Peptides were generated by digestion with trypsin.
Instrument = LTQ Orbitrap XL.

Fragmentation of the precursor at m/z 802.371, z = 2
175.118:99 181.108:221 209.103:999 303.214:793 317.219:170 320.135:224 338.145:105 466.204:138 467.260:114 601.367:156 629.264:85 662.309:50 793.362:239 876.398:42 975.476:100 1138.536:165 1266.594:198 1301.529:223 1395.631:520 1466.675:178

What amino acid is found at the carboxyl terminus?
It is arginine (R).

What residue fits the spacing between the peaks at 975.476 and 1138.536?
Observed 163.060, residue mass 163.063, matched to tyrosine (Y).

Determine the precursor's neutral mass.
That works out to 1602.727 Da: (m/z − 1.00728) × 2.

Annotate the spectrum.
209.103  b2+
303.214  y2+
1395.631  y12+
793.362  precursor-H2O++
320.135  b3-H2O+
1301.529  b12+
181.108  a2+
1266.594  y11+
1466.675  y13+
1138.536  y9+
466.204  b5+
338.145  b3+
975.476  y8+
175.118  y1+
629.264  b6+
662.309  y5+
876.398  y7+

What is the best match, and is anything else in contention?
HAEGAYVVDEDDKR, 0.99

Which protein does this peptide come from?
Glutamate-1-semialdehyde 2,1-aminomutase (hemL, Q88DP0), residues 38 to 51.

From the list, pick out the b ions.
b2, b3, b5, b6 and b12.